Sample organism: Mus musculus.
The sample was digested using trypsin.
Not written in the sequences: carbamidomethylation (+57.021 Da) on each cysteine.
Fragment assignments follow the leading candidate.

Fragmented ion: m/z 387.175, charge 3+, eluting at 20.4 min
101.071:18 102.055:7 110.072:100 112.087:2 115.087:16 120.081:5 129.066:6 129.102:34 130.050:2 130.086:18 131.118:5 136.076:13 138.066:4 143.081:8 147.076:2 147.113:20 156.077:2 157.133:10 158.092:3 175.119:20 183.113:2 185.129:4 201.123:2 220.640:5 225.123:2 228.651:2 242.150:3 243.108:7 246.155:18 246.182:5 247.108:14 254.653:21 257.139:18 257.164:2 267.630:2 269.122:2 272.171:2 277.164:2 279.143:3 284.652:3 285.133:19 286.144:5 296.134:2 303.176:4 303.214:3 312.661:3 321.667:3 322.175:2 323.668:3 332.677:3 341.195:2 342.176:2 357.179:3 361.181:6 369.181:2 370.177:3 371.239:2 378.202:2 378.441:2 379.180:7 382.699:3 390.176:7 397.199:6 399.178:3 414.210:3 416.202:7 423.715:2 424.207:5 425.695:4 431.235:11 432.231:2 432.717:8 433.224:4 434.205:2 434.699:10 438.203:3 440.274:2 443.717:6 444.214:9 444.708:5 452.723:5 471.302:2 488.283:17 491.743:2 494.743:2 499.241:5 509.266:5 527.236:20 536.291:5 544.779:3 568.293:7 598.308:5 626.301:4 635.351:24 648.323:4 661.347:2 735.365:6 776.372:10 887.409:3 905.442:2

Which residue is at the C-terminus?
Arginine [R].

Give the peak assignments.
175.119 is y1, 303.214 is y2, 440.274 is y3, 220.640 is y3²⁺, 321.667 is y5²⁺, 379.180 is y6²⁺, 158.092 is y1-NH3, 312.661 is y5-H2O²⁺, 370.177 is y6-H2O²⁺, 434.205 is y7-H2O²⁺, 434.699 is y7-NH3²⁺, 247.108 is a2, 101.071 is Q immonium, 110.072 is H immonium, 112.087 is R-NH3 immonium, 136.076 is Y immonium

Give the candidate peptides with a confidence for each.
1. (-17.03)-QYQDSDHKR, 90%

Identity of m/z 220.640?
The signal at m/z 220.640 corresponds to y3²⁺, namely the last 3 residues (HKR), charge 2+.